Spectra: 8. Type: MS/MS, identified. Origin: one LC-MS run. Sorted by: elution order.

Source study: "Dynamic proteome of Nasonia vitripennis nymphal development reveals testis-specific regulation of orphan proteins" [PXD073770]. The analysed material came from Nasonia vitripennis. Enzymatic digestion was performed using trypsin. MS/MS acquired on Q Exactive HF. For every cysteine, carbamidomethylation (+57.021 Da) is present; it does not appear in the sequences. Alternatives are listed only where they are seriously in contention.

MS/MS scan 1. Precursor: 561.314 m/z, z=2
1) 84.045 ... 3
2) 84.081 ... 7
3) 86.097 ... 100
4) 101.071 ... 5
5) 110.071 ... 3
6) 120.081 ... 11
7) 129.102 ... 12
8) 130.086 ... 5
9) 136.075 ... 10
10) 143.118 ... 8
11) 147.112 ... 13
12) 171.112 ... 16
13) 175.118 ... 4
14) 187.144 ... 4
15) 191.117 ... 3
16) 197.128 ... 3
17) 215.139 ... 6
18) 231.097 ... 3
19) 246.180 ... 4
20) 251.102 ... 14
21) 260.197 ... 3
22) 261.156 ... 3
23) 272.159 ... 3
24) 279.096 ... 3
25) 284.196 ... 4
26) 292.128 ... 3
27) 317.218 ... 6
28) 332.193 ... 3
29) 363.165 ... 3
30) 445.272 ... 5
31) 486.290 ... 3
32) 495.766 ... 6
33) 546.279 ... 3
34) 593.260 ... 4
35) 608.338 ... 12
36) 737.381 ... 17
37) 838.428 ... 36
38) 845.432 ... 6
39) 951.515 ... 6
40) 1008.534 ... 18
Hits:
* LGLTEYQAVK, probability 99%
Cleavages seen: 9 of 9
Assigned peaks:
1) 84.045 ... 3 immonium E-H2O
2) 84.081 ... 7 immonium K-NH3
3) 86.097 ... 100 immonium L/I
4) 101.071 ... 5 immonium Q
5) 110.071 ... 3 ?
6) 120.081 ... 11 ?
7) 129.102 ... 12 y1-H2O
8) 130.086 ... 5 y1-NH3
9) 136.075 ... 10 immonium Y
10) 143.118 ... 8 a2
11) 147.112 ... 13 y1
12) 171.112 ... 16 b2
13) 175.118 ... 4 ?
14) 187.144 ... 4 LT-CO internal
15) 191.117 ... 3 ?
16) 197.128 ... 3 LT-H2O internal
17) 215.139 ... 6 LT internal
18) 231.097 ... 3 TE internal
19) 246.180 ... 4 y2
20) 251.102 ... 14 ?
21) 260.197 ... 3 ?
22) 261.156 ... 3 ?
23) 272.159 ... 3 GLT internal
24) 279.096 ... 3 ?
25) 284.196 ... 4 b3
26) 292.128 ... 3 YQ internal
27) 317.218 ... 6 y3
28) 332.193 ... 3 ?
29) 363.165 ... 3 YQA internal
30) 445.272 ... 5 y4
31) 486.290 ... 3 ?
32) 495.766 ... 6 y9-H2O++
33) 546.279 ... 3 ?
34) 593.260 ... 4 ?
35) 608.338 ... 12 y5
36) 737.381 ... 17 y6
37) 838.428 ... 36 y7
38) 845.432 ... 6 ?
39) 951.515 ... 6 y8
40) 1008.534 ... 18 y9

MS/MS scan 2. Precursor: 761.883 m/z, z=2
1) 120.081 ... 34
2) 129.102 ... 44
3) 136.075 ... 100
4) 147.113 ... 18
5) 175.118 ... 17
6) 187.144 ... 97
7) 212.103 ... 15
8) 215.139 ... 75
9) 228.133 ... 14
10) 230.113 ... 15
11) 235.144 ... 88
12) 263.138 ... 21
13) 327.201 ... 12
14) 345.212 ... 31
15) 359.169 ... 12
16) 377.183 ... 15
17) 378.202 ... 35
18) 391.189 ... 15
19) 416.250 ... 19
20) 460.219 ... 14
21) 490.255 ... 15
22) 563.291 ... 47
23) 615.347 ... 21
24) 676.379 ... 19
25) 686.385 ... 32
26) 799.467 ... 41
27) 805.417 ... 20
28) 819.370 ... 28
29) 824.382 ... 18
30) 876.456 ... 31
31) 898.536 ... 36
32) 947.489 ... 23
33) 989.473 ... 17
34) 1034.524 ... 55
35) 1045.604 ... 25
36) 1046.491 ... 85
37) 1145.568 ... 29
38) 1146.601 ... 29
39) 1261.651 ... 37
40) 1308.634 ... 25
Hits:
* TIYVGGLAEEVDEK, probability 99%
Cleavages seen: 7 of 13 | Protein's organism: Nasonia vitripennis
Assigned peaks:
1) 120.081 ... 34 ?
2) 129.102 ... 44 y1-H2O
3) 136.075 ... 100 immonium Y
4) 147.113 ... 18 y1
5) 175.118 ... 17 ?
6) 187.144 ... 97 a2
7) 212.103 ... 15 ?
8) 215.139 ... 75 b2
9) 228.133 ... 14 GGL internal
10) 230.113 ... 15 ?
11) 235.144 ... 88 YV-CO internal
12) 263.138 ... 21 YV internal
13) 327.201 ... 12 VGGL internal
14) 345.212 ... 31 ?
15) 359.169 ... 12 ?
16) 377.183 ... 15 ?
17) 378.202 ... 35 b3
18) 391.189 ... 15 ?
19) 416.250 ... 19 ?
20) 460.219 ... 14 ?
21) 490.255 ... 15 y4
22) 563.291 ... 47 ?
23) 615.347 ... 21 ?
24) 676.379 ... 19 ?
25) 686.385 ... 32 b7-H2O
26) 799.467 ... 41 ?
27) 805.417 ... 20 ?
28) 819.370 ... 28 y7
29) 824.382 ... 18 ?
30) 876.456 ... 31 ?
31) 898.536 ... 36 ?
32) 947.489 ... 23 ?
33) 989.473 ... 17 y9
34) 1034.524 ... 55 ?
35) 1045.604 ... 25 ?
36) 1046.491 ... 85 y10
37) 1145.568 ... 29 y11
38) 1146.601 ... 29 ?
39) 1261.651 ... 37 ?
40) 1308.634 ... 25 y12
Likely also present: FTQTFVLAAQAPTK [z=2] - 345.212 y3, 377.183 b3, 416.250 y4, 615.347 y6, 799.467 y8, 898.536 y9, 1045.604 y10

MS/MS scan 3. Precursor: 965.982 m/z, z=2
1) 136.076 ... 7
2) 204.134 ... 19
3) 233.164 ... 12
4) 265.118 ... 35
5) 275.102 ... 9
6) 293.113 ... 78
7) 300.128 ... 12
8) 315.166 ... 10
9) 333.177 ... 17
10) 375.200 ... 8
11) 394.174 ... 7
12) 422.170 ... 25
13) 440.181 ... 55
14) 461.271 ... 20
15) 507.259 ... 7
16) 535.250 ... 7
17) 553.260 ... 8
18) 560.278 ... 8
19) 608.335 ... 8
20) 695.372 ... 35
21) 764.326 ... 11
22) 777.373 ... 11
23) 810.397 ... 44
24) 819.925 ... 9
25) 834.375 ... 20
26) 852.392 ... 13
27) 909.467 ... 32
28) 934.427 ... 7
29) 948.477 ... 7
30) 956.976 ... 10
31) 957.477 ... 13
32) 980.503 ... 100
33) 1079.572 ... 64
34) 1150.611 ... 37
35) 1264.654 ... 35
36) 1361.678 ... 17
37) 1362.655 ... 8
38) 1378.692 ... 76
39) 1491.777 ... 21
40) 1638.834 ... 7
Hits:
* EYFINNAVAVDSFKEGK, probability 99%
Cleavages seen: 14 of 16
Assigned peaks:
1) 136.076 ... 7 immonium Y
2) 204.134 ... 19 y2
3) 233.164 ... 12 ?
4) 265.118 ... 35 a2
5) 275.102 ... 9 b2-H2O
6) 293.113 ... 78 b2
7) 300.128 ... 12 NNA internal
8) 315.166 ... 10 y3-H2O
9) 333.177 ... 17 y3
10) 375.200 ... 8 FIN internal
11) 394.174 ... 7 ?
12) 422.170 ... 25 b3-H2O
13) 440.181 ... 55 b3
14) 461.271 ... 20 y4
15) 507.259 ... 7 ?
16) 535.250 ... 7 b4-H2O
17) 553.260 ... 8 b4
18) 560.278 ... 8 ?
19) 608.335 ... 8 y5
20) 695.372 ... 35 y6
21) 764.326 ... 11 b6-NH3
22) 777.373 ... 11 ?
23) 810.397 ... 44 y7
24) 819.925 ... 9 y15++
25) 834.375 ... 20 b7-H2O
26) 852.392 ... 13 b7
27) 909.467 ... 32 y8
28) 934.427 ... 7 b8-NH3
29) 948.477 ... 7 ?
30) 956.976 ... 10 precursor-H2O++
31) 957.477 ... 13 precursor-H2O++ isotope
32) 980.503 ... 100 y9
33) 1079.572 ... 64 y10
34) 1150.611 ... 37 y11
35) 1264.654 ... 35 y12
36) 1361.678 ... 17 y13-NH3
37) 1362.655 ... 8 ?
38) 1378.692 ... 76 y13
39) 1491.777 ... 21 y14
40) 1638.834 ... 7 y15

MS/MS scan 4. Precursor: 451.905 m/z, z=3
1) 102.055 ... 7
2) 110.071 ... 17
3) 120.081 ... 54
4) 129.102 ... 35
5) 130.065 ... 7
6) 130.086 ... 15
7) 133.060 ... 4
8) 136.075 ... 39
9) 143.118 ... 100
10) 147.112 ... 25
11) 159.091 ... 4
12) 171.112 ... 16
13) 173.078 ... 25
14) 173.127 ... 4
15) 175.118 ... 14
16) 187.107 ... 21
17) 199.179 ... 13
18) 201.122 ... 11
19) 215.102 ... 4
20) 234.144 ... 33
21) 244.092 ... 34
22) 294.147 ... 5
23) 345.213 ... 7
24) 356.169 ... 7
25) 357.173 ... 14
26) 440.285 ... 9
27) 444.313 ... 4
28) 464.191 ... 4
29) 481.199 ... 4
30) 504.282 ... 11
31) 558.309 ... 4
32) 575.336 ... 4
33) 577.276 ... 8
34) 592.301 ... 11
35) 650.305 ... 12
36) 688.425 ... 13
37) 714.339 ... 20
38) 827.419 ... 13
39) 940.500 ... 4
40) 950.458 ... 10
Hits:
* GIDQLLHIDDSK, probability 99%
Cleavages seen: 8 of 11
Assigned peaks:
1) 102.055 ... 7 ?
2) 110.071 ... 17 immonium H
3) 120.081 ... 54 ?
4) 129.102 ... 35 y1-H2O
5) 130.065 ... 7 ?
6) 130.086 ... 15 y1-NH3
7) 133.060 ... 4 ?
8) 136.075 ... 39 ?
9) 143.118 ... 100 a2
10) 147.112 ... 25 y1
11) 159.091 ... 4 ?
12) 171.112 ... 16 b2
13) 173.078 ... 25 ?
14) 173.127 ... 4 ?
15) 175.118 ... 14 ?
16) 187.107 ... 21 ?
17) 199.179 ... 13 ?
18) 201.122 ... 11 ?
19) 215.102 ... 4 ?
20) 234.144 ... 33 y2
21) 244.092 ... 34 DQ internal
22) 294.147 ... 5 ?
23) 345.213 ... 7 ?
24) 356.169 ... 7 ?
25) 357.173 ... 14 IDQ internal
26) 440.285 ... 9 ?
27) 444.313 ... 4 ?
28) 464.191 ... 4 y4
29) 481.199 ... 4 HIDD internal
30) 504.282 ... 11 ?
31) 558.309 ... 4 ?
32) 575.336 ... 4 ?
33) 577.276 ... 8 y5
34) 592.301 ... 11 y10++
35) 650.305 ... 12 ?
36) 688.425 ... 13 ?
37) 714.339 ... 20 y6
38) 827.419 ... 13 y7
39) 940.500 ... 4 y8
40) 950.458 ... 10 ?

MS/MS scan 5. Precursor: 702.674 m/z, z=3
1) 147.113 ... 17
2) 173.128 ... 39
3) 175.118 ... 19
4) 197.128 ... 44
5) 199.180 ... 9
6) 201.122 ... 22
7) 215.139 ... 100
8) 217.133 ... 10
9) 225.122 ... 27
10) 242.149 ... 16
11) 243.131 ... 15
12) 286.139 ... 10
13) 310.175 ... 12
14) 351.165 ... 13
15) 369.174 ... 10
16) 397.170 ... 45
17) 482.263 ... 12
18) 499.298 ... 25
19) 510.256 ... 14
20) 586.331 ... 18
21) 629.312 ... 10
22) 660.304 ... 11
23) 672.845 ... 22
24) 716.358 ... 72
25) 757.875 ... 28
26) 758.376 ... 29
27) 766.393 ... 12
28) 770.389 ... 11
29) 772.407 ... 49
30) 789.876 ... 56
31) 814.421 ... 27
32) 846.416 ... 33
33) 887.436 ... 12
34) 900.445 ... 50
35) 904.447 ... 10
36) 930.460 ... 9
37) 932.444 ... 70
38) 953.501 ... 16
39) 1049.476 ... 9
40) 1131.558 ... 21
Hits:
* EIGDLM[Oxidation]SGRPFDWSPQVR, probability 99%
Cleavages seen: 11 of 17 | Protein's organism: Nasonia vitripennis
Assigned peaks:
1) 147.113 ... 17 ?
2) 173.128 ... 39 ?
3) 175.118 ... 19 y1
4) 197.128 ... 44 ?
5) 199.180 ... 9 ?
6) 201.122 ... 22 ?
7) 215.139 ... 100 a2
8) 217.133 ... 10 ?
9) 225.122 ... 27 b2-H2O
10) 242.149 ... 16 ?
11) 243.131 ... 15 b2
12) 286.139 ... 10 IGD internal
13) 310.175 ... 12 ?
14) 351.165 ... 13 ?
15) 369.174 ... 10 ?
16) 397.170 ... 45 b4-H2O
17) 482.263 ... 12 ?
18) 499.298 ... 25 y4
19) 510.256 ... 14 b5-H2O
20) 586.331 ... 18 y5
21) 629.312 ... 10 ?
22) 660.304 ... 11 ?
23) 672.845 ... 22 y11++
24) 716.358 ... 72 y12++
25) 757.875 ... 28 y13-CH4SO++
26) 758.376 ... 29 y13-CH4SO++ isotope
27) 766.393 ... 12 ?
28) 770.389 ... 11 ?
29) 772.407 ... 49 y6
30) 789.876 ... 56 y13++
31) 814.421 ... 27 y14-CH4SO++
32) 846.416 ... 33 y14++
33) 887.436 ... 12 y7
34) 900.445 ... 50 y16-CH4SO++
35) 904.447 ... 10 ?
36) 930.460 ... 9 ?
37) 932.444 ... 70 y16++
38) 953.501 ... 16 ?
39) 1049.476 ... 9 ?
40) 1131.558 ... 21 y9

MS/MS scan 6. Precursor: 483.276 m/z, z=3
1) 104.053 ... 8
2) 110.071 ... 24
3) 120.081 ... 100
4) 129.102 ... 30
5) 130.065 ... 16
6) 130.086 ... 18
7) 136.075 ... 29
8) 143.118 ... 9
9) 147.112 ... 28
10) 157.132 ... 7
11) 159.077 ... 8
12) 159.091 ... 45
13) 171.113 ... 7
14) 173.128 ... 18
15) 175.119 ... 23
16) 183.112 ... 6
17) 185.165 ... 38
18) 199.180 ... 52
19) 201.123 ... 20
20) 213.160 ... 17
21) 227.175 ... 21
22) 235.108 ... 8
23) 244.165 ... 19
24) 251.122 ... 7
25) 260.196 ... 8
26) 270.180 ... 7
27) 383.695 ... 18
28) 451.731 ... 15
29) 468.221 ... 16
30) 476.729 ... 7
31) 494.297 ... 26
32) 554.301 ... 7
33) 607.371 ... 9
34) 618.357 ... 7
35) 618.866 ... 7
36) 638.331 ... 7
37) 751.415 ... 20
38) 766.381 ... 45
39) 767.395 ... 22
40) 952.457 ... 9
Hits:
* ILLGVWPDEHIR, probability 90%
Cleavages seen: 5 of 11
Assigned peaks:
1) 104.053 ... 8 ?
2) 110.071 ... 24 immonium H
3) 120.081 ... 100 ?
4) 129.102 ... 30 ?
5) 130.065 ... 16 ?
6) 130.086 ... 18 ?
7) 136.075 ... 29 ?
8) 143.118 ... 9 ?
9) 147.112 ... 28 ?
10) 157.132 ... 7 ?
11) 159.077 ... 8 ?
12) 159.091 ... 45 immonium W
13) 171.113 ... 7 ?
14) 173.128 ... 18 ?
15) 175.119 ... 23 y1
16) 183.112 ... 6 ?
17) 185.165 ... 38 ?
18) 199.180 ... 52 a2
19) 201.123 ... 20 ?
20) 213.160 ... 17 ?
21) 227.175 ... 21 b2
22) 235.108 ... 8 ?
23) 244.165 ... 19 ?
24) 251.122 ... 7 ?
25) 260.196 ... 8 ?
26) 270.180 ... 7 LGV internal
27) 383.695 ... 18 y6++
28) 451.731 ... 15 ?
29) 468.221 ... 16 y7-NH3++
30) 476.729 ... 7 y7++
31) 494.297 ... 26 ?
32) 554.301 ... 7 y4
33) 607.371 ... 9 ?
34) 618.357 ... 7 ?
35) 618.866 ... 7 ?
36) 638.331 ... 7 ?
37) 751.415 ... 20 ?
38) 766.381 ... 45 y6
39) 767.395 ... 22 ?
40) 952.457 ... 9 y7

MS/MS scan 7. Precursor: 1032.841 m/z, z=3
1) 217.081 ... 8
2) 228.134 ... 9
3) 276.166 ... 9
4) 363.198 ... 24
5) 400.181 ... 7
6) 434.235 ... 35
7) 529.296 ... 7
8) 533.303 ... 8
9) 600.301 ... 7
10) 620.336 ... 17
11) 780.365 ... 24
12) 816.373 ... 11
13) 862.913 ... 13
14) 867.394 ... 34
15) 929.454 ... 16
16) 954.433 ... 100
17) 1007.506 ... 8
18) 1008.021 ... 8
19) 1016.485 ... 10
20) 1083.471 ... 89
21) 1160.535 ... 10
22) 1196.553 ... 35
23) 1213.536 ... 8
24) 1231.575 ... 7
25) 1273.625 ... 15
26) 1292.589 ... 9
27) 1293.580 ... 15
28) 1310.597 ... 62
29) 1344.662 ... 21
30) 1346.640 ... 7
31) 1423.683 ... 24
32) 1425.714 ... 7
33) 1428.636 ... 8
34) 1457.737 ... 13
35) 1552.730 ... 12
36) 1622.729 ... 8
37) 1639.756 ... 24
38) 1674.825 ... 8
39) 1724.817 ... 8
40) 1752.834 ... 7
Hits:
* INKEDSELSSGLALSELNLESSCSVASTR, probability 99%
Cleavages seen: 22 of 28 | Protein's organism: Nasonia vitripennis
Assigned peaks:
1) 217.081 ... 8 SE internal
2) 228.134 ... 9 b2
3) 276.166 ... 9 y2
4) 363.198 ... 24 y3
5) 400.181 ... 7 b7-NH3++
6) 434.235 ... 35 y4
7) 529.296 ... 7 ?
8) 533.303 ... 8 y5
9) 600.301 ... 7 b5
10) 620.336 ... 17 y6
11) 780.365 ... 24 y7
12) 816.373 ... 11 b7
13) 862.913 ... 13 ?
14) 867.394 ... 34 y8
15) 929.454 ... 16 b8
16) 954.433 ... 100 y9
17) 1007.506 ... 8 ?
18) 1008.021 ... 8 ?
19) 1016.485 ... 10 b9
20) 1083.471 ... 89 y10
21) 1160.535 ... 10 b11
22) 1196.553 ... 35 y11
23) 1213.536 ... 8 ?
24) 1231.575 ... 7 ?
25) 1273.625 ... 15 b12
26) 1292.589 ... 9 y12-H2O
27) 1293.580 ... 15 y12-NH3
28) 1310.597 ... 62 y12
29) 1344.662 ... 21 b13
30) 1346.640 ... 7 ?
31) 1423.683 ... 24 y13
32) 1425.714 ... 7 ?
33) 1428.636 ... 8 ?
34) 1457.737 ... 13 b14
35) 1552.730 ... 12 y14
36) 1622.729 ... 8 y15-NH3
37) 1639.756 ... 24 y15
38) 1674.825 ... 8 ?
39) 1724.817 ... 8 ?
40) 1752.834 ... 7 y16

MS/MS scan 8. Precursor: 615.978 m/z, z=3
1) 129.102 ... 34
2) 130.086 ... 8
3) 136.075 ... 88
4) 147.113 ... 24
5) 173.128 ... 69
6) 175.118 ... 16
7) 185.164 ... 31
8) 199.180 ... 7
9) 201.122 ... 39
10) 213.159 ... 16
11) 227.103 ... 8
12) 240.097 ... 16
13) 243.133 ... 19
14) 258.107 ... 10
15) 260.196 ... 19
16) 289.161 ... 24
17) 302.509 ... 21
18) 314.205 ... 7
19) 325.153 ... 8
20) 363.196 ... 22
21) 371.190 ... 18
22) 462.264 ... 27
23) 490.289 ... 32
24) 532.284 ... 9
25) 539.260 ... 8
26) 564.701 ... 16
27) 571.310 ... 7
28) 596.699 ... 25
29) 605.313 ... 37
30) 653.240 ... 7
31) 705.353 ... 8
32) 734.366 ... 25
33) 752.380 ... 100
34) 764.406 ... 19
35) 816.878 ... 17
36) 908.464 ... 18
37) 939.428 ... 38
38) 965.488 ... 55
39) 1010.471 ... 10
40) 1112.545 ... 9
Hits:
* SLIEQYFGGVFDTELK, probability 99%
Cleavages seen: 11 of 15
Assigned peaks:
1) 129.102 ... 34 y1-H2O
2) 130.086 ... 8 y1-NH3
3) 136.075 ... 88 immonium Y
4) 147.113 ... 24 y1
5) 173.128 ... 69 a2
6) 175.118 ... 16 ?
7) 185.164 ... 31 ?
8) 199.180 ... 7 ?
9) 201.122 ... 39 b2
10) 213.159 ... 16 ?
11) 227.103 ... 8 ?
12) 240.097 ... 16 EQ-H2O internal
13) 243.133 ... 19 IE internal
14) 258.107 ... 10 EQ internal
15) 260.196 ... 19 y2
16) 289.161 ... 24 ?
17) 302.509 ... 21 ?
18) 314.205 ... 7 b3
19) 325.153 ... 8 ?
20) 363.196 ... 22 ?
21) 371.190 ... 18 IEQ internal
22) 462.264 ... 27 ?
23) 490.289 ... 32 y4
24) 532.284 ... 9 ?
25) 539.260 ... 8 ?
26) 564.701 ... 16 ?
27) 571.310 ... 7 b5
28) 596.699 ... 25 ?
29) 605.313 ... 37 y5
30) 653.240 ... 7 ?
31) 705.353 ... 8 ?
32) 734.366 ... 25 b6
33) 752.380 ... 100 y6
34) 764.406 ... 19 ?
35) 816.878 ... 17 ?
36) 908.464 ... 18 y8
37) 939.428 ... 38 ?
38) 965.488 ... 55 y9
39) 1010.471 ... 10 ?
40) 1112.545 ... 9 y10